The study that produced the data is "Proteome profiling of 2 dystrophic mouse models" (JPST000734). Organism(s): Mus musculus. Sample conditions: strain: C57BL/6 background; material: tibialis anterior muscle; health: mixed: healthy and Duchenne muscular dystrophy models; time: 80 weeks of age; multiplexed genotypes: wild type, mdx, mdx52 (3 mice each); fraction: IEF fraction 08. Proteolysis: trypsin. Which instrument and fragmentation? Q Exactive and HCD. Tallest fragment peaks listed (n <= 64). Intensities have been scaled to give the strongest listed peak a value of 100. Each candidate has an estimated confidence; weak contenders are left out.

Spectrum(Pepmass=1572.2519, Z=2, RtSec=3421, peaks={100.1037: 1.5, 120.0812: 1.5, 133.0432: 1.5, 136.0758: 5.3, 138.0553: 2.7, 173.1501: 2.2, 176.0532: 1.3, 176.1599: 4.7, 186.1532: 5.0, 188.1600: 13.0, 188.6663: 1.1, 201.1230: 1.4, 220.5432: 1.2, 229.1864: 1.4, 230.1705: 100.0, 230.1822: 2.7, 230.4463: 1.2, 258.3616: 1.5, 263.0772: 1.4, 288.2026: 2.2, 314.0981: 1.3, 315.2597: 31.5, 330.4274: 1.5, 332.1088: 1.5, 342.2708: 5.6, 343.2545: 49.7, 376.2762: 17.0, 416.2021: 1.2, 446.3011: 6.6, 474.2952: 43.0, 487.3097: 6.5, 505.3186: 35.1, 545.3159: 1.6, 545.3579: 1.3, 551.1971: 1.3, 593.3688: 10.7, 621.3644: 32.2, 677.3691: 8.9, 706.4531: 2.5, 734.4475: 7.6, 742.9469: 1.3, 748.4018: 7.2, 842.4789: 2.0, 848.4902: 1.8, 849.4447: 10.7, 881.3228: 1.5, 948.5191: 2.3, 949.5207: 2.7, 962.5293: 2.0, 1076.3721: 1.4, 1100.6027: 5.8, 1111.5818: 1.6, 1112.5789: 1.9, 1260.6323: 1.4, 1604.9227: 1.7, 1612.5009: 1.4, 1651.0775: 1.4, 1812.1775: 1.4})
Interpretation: (+229.16)-IMFINNC(+57.02)SLTDDSEYYVTAGDEK(+229.16) 99%
PTMs: a TMT 6/10/11-plex tag on the N-terminus, carbamidomethylation on C7 and a TMT 6/10/11-plex tag on K23
Bonds covered: 13 of 22
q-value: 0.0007
Source protein: Myosin-binding protein C, slow-type (Mybpc1, A0A571BEN1)
Location: 295-317
Protein's organism: Mus musculus
Interpreted peaks:
* 120.0812 = imm. F
* 133.0432 = imm. C(cam)
* 136.0758 = imm. Y
* 201.1230 = SL internal
* 230.1705 = whole tag
* 314.0981 = TDD-H2O internal
* 315.2597 = a1
* 332.1088 = TDD internal
* 343.2545 = b1
* 376.2762 = y1
* 446.3011 = a2
* 474.2952 = b2
* 487.3097 = y2-H2O
* 505.3186 = y2
* 593.3688 = a3
* 621.3644 = b3
* 677.3691 = y4
* 706.4531 = a4
* 734.4475 = b4
* 748.4018 = y5
* 848.4902 = b5
* 849.4447 = y6
* 948.5191 = y7
* 949.5207 = y7 iso1
* 962.5293 = b6
* 1111.5818 = y8
* 1112.5789 = y8 iso1